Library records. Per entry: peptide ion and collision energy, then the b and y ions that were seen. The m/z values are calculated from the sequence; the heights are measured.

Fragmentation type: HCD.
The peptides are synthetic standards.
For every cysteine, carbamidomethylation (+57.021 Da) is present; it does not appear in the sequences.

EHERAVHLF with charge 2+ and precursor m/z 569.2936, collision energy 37
166.086/29 [y1],
267.109/19 [b2],
279.170/20 [y2],
361.683/14 [b6 2+],
430.212/49 [b7 2+],
623.290/19 [b5],
722.358/100 [b6],
859.417/44 [b7],
871.478/16 [y7]

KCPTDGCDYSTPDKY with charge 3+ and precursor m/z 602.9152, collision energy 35
182.081/24 [y1],
261.632/22 [y4 2+],
289.133/37 [b2],
301.634/3 [b5 2+],
310.176/39 [y2],
312.155/3 [y5 2+],
330.145/9 [b6 2+],
425.203/15 [y3],
467.673/3 [b8 2+],
487.233/11 [b4],
522.256/100 [y4],
602.260/28 [b5],
623.304/27 [y5],
643.245/4 [b11 2+],
659.282/11 [b6],
710.336/36 [y6],
819.312/10 [b7],
873.399/10 [y7],
934.339/54 [b8],
988.426/10 [y8],
1097.403/6 [b9]

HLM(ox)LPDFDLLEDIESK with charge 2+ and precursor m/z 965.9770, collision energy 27
147.113/11 [y1],
234.145/35 [y2],
251.150/75 [b2],
363.187/15 [y3],
398.186/27 [b3],
476.271/20 [y4],
511.270/59 [b4],
549.768/8 [b9 2+],
591.298/16 [y5],
606.310/4 [b10 2+],
670.831/3 [b11 2+],
710.846/3 [y12 2+],
720.341/10 [y6],
723.349/12 [b6],
728.345/4 [b12 2+],
833.425/11 [y7],
897.448/10 [y15 2+],
946.509/16 [y8],
1061.536/8 [y9],
1098.529/15 [b9],
1208.604/18 [y10],
1211.613/13 [b10],
1323.631/4 [y11],
1340.656/12 [b11],
1420.684/100 [y12],
1455.682/22 [b12],
1533.768/25 [y13],
1568.766/8 [b13],
1680.804/37 [y14],
1697.809/16 [b14]

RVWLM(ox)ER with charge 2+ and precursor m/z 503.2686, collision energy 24
175.119/100 [y1],
304.162/9 [y2],
442.256/14 [b3],
555.340/35 [b4],
702.376/30 [b5],
750.360/20 [y5],
831.418/89 [b6],
849.429/52 [y6]